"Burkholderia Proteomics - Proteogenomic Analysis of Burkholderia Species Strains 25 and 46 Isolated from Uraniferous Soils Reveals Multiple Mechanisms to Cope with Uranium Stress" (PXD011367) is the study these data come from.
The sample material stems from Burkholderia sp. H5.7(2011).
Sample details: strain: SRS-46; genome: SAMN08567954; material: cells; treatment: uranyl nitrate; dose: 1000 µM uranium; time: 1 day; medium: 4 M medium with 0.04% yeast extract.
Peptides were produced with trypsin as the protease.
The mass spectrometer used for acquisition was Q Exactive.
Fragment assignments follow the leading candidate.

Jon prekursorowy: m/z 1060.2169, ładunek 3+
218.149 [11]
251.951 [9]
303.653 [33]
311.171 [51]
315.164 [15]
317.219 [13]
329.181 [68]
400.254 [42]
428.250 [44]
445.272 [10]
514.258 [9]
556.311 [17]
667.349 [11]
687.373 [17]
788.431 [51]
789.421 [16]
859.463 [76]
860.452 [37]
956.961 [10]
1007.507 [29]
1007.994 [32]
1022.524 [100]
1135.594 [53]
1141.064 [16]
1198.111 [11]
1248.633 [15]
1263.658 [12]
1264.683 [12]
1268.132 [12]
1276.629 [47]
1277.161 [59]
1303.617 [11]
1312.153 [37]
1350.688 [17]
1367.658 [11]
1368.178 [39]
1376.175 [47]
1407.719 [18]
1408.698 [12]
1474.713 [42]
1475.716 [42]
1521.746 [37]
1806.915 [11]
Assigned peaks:
218.149	y2 +AK
317.219	y3 +V
445.272	y4 +Q
687.373	y6 +NQ
788.431	y7 +T
859.463	y8 +A
1022.524	y9 +Y
1135.594	y10 +L
1263.658	y11 +Q
1350.688	y12 +S
1407.719	y13 +G
1521.746	y14 +N
1141.064	y22++
1276.629	y25++ +GTL
1312.153	y26++ +A
1376.175	y27++ +Q
329.181	b3 +ITN
428.250	b4 +V
556.311	b5 +Q
1268.132	y25-NH3++
1303.617	y26-NH3++
1367.658	y27-NH3++
311.171	b3-H2O
667.349	b7-NH3
400.254	a4
315.164	int. TNV
Top candidate: ITNVQAGTLGATSTD[+57.0215]AVNGSQLYATNQQVAK
How sure: 0.35